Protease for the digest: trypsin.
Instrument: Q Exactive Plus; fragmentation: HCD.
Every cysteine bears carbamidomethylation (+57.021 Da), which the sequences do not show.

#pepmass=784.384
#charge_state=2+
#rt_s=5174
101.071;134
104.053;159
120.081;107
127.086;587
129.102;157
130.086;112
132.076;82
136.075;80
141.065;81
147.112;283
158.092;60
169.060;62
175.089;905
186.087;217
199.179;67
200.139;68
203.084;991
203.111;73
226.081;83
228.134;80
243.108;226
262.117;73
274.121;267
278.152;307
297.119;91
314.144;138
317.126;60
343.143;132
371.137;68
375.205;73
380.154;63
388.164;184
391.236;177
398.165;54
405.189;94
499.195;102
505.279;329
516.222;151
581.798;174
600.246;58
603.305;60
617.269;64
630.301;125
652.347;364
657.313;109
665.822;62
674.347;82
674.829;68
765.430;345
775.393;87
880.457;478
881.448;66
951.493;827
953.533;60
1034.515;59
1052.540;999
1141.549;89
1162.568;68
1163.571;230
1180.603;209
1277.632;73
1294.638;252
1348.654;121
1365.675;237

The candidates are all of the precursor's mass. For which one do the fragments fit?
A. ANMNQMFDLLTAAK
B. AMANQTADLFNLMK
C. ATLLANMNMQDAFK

Option B, AMANQTADLFNLMK. Matches among the b and y ions: 4 for A, 17 for B and 1 for C.

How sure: very high
Annotation:
  1052.540 y(9)
  203.084 b(2)
  175.089 a(2)
  951.493 y(8)
  880.457 y(7)
  652.347 y(5)
  765.430 y(6)
  505.279 y(4)
  278.152 y(2)
  147.112 y(1)
  274.121 b(3)
  1294.638 y(11)
  1365.675 y(12)
  1163.571 y(10)-NH3
  243.108 internal NQ
  186.087 internal AN
  1180.603 y(10)
  388.164 b(4)
  391.236 y(3)
  581.798 y(10)-H2O 2+
  104.053 immonium M
  129.102 y(1)-H2O
  516.222 b(5)
  314.144 internal ANQ
  101.071 immonium Q
  1348.654 y(12)-NH3
  130.086 y(1)-NH3
  120.081 immonium F
  499.195 b(5)-NH3
  228.134 internal NL
  262.117 internal FN
  200.139 internal NL-CO
  674.829 y(12)-NH3 2+
  371.137 b(4)-NH3
  617.269 b(6)
  317.126 internal MAN
  158.092 internal AN-CO
  600.246 b(6)-NH3